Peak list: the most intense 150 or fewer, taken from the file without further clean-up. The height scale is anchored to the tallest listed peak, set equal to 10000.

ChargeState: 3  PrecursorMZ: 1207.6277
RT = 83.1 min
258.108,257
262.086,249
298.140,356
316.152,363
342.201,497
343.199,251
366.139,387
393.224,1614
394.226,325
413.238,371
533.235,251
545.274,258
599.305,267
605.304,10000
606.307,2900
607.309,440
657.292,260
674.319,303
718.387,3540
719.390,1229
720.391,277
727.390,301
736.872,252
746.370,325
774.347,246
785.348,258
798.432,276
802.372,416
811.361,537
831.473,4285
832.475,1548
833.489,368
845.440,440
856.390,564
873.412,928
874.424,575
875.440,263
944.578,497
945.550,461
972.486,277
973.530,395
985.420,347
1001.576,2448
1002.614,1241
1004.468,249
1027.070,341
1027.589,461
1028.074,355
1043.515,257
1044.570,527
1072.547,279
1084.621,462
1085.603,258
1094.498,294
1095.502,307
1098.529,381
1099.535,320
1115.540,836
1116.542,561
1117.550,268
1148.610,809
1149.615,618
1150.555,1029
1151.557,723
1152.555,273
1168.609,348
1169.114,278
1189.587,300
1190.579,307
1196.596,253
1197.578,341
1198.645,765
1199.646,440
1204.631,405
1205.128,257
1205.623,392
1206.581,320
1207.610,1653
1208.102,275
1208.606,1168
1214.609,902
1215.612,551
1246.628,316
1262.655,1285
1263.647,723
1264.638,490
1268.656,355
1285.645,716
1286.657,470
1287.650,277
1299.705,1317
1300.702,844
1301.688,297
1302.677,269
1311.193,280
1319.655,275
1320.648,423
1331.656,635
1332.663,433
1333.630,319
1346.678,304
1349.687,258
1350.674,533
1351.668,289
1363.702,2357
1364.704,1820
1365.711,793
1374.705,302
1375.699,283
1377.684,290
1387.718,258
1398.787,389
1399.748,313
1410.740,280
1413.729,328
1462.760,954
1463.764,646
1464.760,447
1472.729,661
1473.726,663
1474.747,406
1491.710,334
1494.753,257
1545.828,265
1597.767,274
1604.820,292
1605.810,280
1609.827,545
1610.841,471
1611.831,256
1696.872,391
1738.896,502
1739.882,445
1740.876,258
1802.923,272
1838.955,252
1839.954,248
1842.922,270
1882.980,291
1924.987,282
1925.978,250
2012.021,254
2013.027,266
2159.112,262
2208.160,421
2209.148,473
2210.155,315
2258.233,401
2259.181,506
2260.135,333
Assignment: LEVANM(ox)QAELVAKPSVSVEFVTNM(ox)GIIIPDFAR
Confidence: near certain, 99%
Chemical formula: C161H262N40O50S2 | Calculated mass: 3619.8630 Da | Precursor mass error: -0.5 ppm | Bond coverage: 21 of 32 | Source protein: Apolipoprotein B-100 (APOB, P04114) | Residues: 864-896 | Species: Homo sapiens | Precursor neutral mass: 3619.861 Da | Residues whose order the peaks leave open: L1-V3, N5-M6, E9-L10, P14-V16, S17-V18, G25-I26, P29-D30, F31-R33
Explained peaks: 262.086: internal-NM(ox) | 298.140: internal-SVE-H2O | 316.152: internal-SVE | 342.201: b3 | 393.224: y3 | 394.226: y3 isotope | 413.238: b4 | 599.305: internal-PSVSVE | 605.304: y5 | 606.307: y5 isotope | 607.309: y5 2nd isotope | 657.292: b6-NH3 | 674.319: b6 | 718.387: y6 | 719.390: y6 isotope | 720.391: y6 2nd isotope | 785.348: b7-NH3 | 802.372: b7 | 831.473: y7 | 832.475: y7 isotope | 856.390: b8-NH3 | 873.412: b8 | 985.420: b9-NH3 | 1001.576: y9 | 1098.529: b10-NH3 | 1099.535: b10-NH3 isotope | 1115.540: b10 | 1116.542: b10 isotope | 1117.550: b10 2nd isotope | 1148.610: y10 | 1149.615: y10 isotope | 1168.609: y21^2+ | 1169.114: y21^2+ isotope | 1196.596: b11-H2O | 1197.578: b11-NH3 | 1214.609: b11 | 1215.612: b11 isotope | 1262.655: y11 | 1263.647: y11 isotope | 1285.645: b12 | 1286.657: b12 isotope | 1287.650: b12 2nd isotope | 1299.705: y12-CH4SO | 1300.702: y12-CH4SO isotope | 1301.688: y24-NH3^2+ | 1346.678: y12-NH3 | 1363.702: y12 | 1364.704: y12 isotope | 1365.711: y12 2nd isotope | 1413.729: b13 | 1462.760: y13 | 1463.764: y13 isotope | 1464.760: y13 2nd isotope | 1604.820: y29^2+ | 1609.827: y14 | 1610.841: y14 isotope | 1611.831: y14 2nd isotope | 1696.872: b16 | 1738.896: y15 | 1882.980: b18 | 1924.987: y17 | 1925.978: y17 isotope | 2012.021: b19 | 2013.027: b19 isotope | 2159.112: b20 | 2208.160: y20 | 2209.148: y20 isotope | 2210.155: y20 2nd isotope

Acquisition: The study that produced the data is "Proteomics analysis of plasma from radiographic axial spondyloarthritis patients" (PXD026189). Sample from Homo sapiens. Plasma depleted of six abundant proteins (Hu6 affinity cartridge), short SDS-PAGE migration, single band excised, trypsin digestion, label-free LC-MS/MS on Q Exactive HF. Experimental condition: material: depleted plasma; treatment: adalimumab; clinical group: axial spondyloarthritis, non-responder. Enzymatic digestion was performed using trypsin. Recorded on Q Exactive HF.